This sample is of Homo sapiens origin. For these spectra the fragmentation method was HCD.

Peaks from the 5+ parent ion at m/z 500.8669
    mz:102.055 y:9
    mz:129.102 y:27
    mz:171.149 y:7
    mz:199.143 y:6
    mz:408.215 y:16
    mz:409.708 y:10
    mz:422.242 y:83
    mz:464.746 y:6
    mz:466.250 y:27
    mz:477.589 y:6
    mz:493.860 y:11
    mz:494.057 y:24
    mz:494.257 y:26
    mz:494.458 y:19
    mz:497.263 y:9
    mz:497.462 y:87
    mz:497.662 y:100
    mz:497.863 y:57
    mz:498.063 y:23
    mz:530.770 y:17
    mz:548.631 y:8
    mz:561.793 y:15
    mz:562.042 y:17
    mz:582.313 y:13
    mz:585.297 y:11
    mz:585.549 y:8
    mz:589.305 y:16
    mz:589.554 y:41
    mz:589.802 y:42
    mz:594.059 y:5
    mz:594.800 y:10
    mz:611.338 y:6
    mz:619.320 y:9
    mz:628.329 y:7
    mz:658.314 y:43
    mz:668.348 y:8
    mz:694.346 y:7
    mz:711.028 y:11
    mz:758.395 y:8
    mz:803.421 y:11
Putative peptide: KQIEEQTKKAQQELEEQTRR [99%]
Elemental formula: C103H178N34O38 | Intensity explained: 47% | Protein match: Moesin (MSN, P26038) | Location: 352-371 | Organism: Homo sapiens
Annotated peaks: 102.055 -> imm. E | 409.708 -> y6(2+) | 466.250 -> y7(2+) | 497.263 -> p-18(5+) | 497.462 -> p-17(5+) | 497.662 -> p-17(5+) iso1 | 497.863 -> p-17(5+) iso2 | 498.063 -> p-17(5+) iso3 | 530.770 -> y8(2+) | 548.631 -> y13(3+) | 582.313 -> y14(3+) | 594.800 -> y9(2+) | 628.329 -> b5 | 694.346 -> y11(2+) | 711.028 -> y17(3+) | 758.395 -> y12(2+)